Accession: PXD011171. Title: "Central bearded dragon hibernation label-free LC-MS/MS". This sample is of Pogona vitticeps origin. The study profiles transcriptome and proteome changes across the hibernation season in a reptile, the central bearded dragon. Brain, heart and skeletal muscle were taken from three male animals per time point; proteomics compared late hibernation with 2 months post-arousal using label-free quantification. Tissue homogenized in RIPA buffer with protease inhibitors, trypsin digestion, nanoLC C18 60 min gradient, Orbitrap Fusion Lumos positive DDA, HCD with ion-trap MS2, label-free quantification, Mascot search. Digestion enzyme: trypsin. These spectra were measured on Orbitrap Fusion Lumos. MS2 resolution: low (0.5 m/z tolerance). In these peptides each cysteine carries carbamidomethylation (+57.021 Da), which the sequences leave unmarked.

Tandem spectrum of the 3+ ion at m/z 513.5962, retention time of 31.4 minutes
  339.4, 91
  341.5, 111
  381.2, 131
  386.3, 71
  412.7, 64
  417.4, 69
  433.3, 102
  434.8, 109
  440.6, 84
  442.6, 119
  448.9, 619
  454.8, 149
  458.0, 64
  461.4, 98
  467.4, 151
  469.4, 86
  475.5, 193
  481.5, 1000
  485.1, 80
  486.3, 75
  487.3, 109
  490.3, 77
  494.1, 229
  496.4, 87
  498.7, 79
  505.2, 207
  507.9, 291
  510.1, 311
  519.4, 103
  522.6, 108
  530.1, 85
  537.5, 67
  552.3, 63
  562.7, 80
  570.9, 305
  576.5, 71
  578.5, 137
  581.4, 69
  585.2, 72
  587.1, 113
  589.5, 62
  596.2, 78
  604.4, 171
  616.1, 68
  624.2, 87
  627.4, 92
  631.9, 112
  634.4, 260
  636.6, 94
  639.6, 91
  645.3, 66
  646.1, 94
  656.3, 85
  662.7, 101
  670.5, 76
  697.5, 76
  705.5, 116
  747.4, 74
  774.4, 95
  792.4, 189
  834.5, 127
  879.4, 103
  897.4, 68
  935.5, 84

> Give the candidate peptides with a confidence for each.
- SRSSSVTSIDKESR, 99%

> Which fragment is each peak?
487.3,b5-H2O+
505.2,b5+
507.9,parent-H2O+++
519.4,y4+
604.4,b6+
634.4,y5+
639.6,b12++ or y12-H2O++
705.5,b7+
747.4,y6+
792.4,b8+
834.5,y7+
935.5,y8+

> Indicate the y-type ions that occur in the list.
y4, y5, y6, y7 and y8.